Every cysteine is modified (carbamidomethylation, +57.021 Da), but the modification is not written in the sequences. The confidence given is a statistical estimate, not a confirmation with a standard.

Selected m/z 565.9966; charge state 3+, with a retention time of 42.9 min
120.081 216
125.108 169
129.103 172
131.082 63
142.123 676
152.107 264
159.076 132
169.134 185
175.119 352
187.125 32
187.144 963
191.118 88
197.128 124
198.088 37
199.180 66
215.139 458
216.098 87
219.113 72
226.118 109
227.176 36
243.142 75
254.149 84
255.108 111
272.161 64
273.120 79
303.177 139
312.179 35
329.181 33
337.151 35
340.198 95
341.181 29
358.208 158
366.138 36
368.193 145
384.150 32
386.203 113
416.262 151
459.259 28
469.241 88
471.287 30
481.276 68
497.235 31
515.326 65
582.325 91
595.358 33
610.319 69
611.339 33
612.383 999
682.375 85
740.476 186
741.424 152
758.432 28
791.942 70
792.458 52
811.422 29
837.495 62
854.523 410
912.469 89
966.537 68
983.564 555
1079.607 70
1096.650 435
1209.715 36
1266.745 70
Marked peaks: y1 +R at 175.12, y2 +Q at 303.18, y3 +L at 416.26, y4 +V at 515.33, y5 +P at 612.38, y6 +K at 740.48, y7 +N at 854.52, y8 +E at 983.56, y9 +L at 1096.65, y10 +L at 1209.72, y11 +G at 1266.75, y14^2+ +GGT at 741.42, y15^2+ +T at 791.94, b2 +LT at 215.14, b3 +G at 272.16, b4 +G at 329.18, y5-NH3 at 595.36, y7-NH3 at 837.50, y8-NH3 at 966.54, y9-NH3 at 1079.61, b2-H2O at 197.13, b3-H2O at 254.15, b6-H2O at 469.24, b7-H2O at 582.33, a2 at 187.14, internal TG-CO at 131.08, internal TG at 159.08, internal TGG-H2O at 198.09, internal LL-CO at 199.18, internal TGG at 216.10, internal LL at 227.18, internal GGTG at 273.12, internal NKP at 340.20
What it could be:
  LTGGTGLLENKPVLQR (99%)
Modifications: none
Chemical formula: C74H130N22O23
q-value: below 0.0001
Precursor neutral mass: 1694.968 Da
Stretches of unproven order: none

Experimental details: The biological source of the sample is Microbacterium sp. Sample details: strain: HG3. The digesting enzyme was trypsin. MS used: Q Exactive HF.